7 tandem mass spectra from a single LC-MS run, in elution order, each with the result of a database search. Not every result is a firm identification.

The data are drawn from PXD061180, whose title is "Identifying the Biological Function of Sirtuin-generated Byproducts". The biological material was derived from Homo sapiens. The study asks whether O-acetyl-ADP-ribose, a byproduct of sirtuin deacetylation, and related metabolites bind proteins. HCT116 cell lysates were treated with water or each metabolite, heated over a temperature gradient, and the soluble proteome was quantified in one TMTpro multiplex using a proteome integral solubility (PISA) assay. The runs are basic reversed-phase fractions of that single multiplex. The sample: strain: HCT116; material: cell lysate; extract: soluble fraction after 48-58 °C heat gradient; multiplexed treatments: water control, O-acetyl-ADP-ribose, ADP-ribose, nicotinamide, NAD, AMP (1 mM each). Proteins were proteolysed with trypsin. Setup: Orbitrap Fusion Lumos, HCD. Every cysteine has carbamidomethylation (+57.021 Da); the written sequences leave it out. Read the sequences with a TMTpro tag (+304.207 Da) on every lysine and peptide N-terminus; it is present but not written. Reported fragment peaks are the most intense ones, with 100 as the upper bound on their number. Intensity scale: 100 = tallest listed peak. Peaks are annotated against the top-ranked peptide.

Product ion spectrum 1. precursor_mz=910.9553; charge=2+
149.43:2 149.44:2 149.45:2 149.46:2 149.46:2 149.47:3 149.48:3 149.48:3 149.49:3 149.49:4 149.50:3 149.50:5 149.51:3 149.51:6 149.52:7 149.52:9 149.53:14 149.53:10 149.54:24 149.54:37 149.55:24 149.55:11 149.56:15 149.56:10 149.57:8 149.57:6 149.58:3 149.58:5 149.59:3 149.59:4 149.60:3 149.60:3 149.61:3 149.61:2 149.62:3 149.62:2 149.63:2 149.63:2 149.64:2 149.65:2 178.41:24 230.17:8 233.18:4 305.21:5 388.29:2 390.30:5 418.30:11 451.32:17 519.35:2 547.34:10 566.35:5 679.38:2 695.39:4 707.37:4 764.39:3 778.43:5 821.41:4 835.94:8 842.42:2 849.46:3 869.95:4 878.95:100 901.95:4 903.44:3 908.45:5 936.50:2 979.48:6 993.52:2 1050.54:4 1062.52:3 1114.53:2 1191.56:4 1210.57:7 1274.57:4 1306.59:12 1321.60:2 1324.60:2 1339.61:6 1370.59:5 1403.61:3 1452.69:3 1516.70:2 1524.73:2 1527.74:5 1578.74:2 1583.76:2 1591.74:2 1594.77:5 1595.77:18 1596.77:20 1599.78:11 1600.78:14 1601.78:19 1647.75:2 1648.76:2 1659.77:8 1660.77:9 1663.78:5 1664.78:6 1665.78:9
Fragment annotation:
y1: 451.32
y2: 566.35
y3: 695.39
y4: 842.42
y8: 1114.53
y9: 1274.57
y10: 1403.61
b1: 418.30
b2: 547.34
b3: 707.37
b4: 764.39
b5: 821.41
b6: 908.45
b7: 979.48
b10: 1370.59
y4-CH4SO: 778.43
y5-CH4SO: 849.46
y6-CH4SO: 936.50
y7-CH4SO: 993.52
y8-CH4SO: 1050.54
y9-CH4SO: 1210.57
y10-CH4SO: 1339.61
b8-CH4SO: 1062.52
b9-CH4SO: 1191.56
b10-CH4SO: 1306.59
a1: 390.30
a2: 519.35
a3: 679.38
p-CH4SO(2+): 878.95
p-H2O(2+): 901.95
cleaved tag: 305.21
Proposed sequence: LECGGSAM(ox)EDK (probable)

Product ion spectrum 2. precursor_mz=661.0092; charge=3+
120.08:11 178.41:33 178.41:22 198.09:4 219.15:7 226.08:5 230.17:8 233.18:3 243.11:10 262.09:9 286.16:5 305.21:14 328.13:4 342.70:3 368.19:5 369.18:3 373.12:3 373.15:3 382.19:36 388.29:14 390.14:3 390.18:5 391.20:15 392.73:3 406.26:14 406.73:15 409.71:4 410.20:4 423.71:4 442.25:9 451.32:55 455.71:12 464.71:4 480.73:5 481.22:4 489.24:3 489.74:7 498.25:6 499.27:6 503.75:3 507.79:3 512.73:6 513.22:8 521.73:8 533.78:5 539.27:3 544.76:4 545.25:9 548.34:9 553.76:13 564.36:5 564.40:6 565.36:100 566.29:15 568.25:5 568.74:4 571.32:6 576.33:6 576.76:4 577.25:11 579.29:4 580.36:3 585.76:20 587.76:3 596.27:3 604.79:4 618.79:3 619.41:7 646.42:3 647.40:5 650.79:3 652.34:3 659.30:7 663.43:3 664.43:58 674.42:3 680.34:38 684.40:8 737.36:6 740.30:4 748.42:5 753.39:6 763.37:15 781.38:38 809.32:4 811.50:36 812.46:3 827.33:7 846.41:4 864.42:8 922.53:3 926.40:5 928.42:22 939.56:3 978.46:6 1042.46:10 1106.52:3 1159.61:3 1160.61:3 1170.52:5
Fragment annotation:
y1: 451.32
y2: 565.36
y3: 664.43
y4: 811.50
y5: 939.56
b1: 406.26
b2: 566.29
b3: 680.34
b4: 781.38
b5: 928.42
b6: 1042.46
b7: 1170.52
y2-NH3: 548.34
y3-H2O: 646.42
y3-NH3: 647.40
y5-NH3: 922.53
b4-H2O: 763.37
b5-CH4SO: 864.42
b6-CH4SO: 978.46
b7-CH4SO: 1106.52
a3: 652.34
a4: 753.39
internal NQ: 243.11
internal M(ox)N: 262.09
internal M(ox)NQ: 390.14
internal NQF: 390.18
internal NQFV: 489.24
immonium F: 120.08
cleaved tag: 305.21
Proposed sequence: TCNTM(ox)NQFVNK (secure)

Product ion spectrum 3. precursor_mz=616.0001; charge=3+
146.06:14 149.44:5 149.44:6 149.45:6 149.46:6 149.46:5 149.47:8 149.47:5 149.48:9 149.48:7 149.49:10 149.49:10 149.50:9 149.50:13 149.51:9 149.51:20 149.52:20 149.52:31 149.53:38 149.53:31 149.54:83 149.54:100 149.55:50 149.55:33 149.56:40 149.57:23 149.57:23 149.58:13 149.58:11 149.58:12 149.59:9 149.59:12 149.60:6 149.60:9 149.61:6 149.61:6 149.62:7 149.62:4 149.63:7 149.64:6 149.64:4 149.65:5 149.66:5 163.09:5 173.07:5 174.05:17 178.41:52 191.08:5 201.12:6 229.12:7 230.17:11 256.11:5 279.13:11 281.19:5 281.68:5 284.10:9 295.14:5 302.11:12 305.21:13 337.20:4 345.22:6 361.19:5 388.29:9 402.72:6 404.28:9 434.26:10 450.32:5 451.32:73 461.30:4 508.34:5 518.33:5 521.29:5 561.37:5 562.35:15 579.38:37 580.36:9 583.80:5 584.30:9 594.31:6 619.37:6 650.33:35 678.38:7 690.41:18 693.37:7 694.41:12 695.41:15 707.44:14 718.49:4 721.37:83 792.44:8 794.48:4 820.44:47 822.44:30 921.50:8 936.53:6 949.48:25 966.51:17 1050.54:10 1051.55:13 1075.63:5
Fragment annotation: -
Proposed sequence: no reliable match

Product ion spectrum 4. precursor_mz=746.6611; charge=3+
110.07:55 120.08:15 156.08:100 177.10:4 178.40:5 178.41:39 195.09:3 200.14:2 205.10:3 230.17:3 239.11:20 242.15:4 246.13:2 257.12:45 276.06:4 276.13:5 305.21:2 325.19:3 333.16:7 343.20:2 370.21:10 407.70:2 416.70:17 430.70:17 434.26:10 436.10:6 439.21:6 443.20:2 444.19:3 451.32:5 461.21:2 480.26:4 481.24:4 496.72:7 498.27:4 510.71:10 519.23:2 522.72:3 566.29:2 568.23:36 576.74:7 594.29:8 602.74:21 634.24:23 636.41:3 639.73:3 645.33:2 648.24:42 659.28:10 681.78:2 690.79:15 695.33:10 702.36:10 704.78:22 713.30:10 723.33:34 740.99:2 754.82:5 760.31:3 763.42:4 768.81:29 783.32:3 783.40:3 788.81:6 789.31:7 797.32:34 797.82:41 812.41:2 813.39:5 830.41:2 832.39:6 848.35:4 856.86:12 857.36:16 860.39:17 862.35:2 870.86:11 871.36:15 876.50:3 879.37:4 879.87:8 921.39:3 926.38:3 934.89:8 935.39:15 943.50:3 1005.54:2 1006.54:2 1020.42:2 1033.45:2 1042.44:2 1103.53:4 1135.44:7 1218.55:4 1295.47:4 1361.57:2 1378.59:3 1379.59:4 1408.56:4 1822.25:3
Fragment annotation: -
Proposed sequence: no peptide assigned

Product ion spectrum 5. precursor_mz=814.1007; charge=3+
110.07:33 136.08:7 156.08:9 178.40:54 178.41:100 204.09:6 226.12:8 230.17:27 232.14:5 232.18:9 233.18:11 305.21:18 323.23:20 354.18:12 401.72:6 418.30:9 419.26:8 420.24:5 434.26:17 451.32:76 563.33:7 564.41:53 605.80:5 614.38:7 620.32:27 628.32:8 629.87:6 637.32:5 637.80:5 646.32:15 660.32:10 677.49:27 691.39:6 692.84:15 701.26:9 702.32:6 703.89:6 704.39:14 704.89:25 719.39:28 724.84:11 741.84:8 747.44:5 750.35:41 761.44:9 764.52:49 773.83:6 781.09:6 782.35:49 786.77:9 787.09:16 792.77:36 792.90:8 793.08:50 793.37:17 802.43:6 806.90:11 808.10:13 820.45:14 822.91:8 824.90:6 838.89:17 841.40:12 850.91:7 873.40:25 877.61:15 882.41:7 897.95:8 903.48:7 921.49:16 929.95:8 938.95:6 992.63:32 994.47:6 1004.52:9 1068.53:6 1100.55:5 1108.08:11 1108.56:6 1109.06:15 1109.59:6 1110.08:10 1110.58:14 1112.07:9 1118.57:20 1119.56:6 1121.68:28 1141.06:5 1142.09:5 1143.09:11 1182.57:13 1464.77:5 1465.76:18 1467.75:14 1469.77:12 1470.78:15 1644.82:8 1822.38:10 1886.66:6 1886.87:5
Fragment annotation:
y1: 451.32
y2: 564.41
y3: 677.49
y4: 764.52
y5: 877.61
y6: 992.63
y7: 1121.68
y8(2+): 629.87
b1: 434.26
b3: 620.32
b4: 719.39
b5: 820.45
b6: 921.49
b7: 1068.53
b8: 1182.57
b9(2+): 660.32
b10(2+): 724.84
b11(2+): 782.35
b12(2+): 838.89
b13(2+): 882.41
b14(2+): 938.95
b5-H2O: 802.43
b6-H2O: 903.48
b7-CH4SO: 1004.52
b8-CH4SO: 1118.57
b11-NH3(2+): 773.83
b13-H2O(2+): 873.40
b14-H2O(2+): 929.95
a4: 691.39
p-CH4SO(3+): 792.77
p-H2O(3+): 808.10
immonium H: 110.07
cleaved tag: 305.21
Proposed sequence: EGEVTTM(ox)NHEDLSLLK (secure)

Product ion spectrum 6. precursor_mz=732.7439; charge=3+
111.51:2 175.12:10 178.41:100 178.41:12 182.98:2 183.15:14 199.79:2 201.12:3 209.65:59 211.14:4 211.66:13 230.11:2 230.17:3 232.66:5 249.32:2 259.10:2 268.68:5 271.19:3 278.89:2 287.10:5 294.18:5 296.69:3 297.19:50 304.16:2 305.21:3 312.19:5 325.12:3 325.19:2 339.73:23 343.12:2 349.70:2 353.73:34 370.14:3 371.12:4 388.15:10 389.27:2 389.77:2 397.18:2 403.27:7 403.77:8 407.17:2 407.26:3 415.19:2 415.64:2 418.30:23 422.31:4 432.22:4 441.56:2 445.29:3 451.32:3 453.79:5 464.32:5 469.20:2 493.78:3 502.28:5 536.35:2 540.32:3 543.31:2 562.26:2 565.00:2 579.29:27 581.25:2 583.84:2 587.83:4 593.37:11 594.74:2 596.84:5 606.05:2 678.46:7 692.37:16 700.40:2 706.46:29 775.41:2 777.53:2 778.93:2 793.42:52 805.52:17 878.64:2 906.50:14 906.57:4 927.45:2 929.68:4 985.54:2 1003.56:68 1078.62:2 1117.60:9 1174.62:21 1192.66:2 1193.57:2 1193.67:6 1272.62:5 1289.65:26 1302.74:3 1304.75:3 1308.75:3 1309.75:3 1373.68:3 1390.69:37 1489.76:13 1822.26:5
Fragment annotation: -
Proposed sequence: none found

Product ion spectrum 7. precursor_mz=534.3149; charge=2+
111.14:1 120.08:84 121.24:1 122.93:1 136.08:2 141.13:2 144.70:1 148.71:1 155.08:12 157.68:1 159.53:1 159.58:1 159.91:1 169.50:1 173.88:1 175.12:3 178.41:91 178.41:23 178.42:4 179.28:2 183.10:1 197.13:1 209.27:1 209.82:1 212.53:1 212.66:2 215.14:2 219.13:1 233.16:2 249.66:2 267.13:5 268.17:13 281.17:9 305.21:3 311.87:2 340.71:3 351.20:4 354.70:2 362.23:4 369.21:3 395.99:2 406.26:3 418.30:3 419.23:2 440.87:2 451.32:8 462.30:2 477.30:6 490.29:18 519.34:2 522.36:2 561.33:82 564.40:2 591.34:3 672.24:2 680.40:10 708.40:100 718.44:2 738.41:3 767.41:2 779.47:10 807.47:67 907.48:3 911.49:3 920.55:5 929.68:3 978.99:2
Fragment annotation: -
Proposed sequence: no reliable match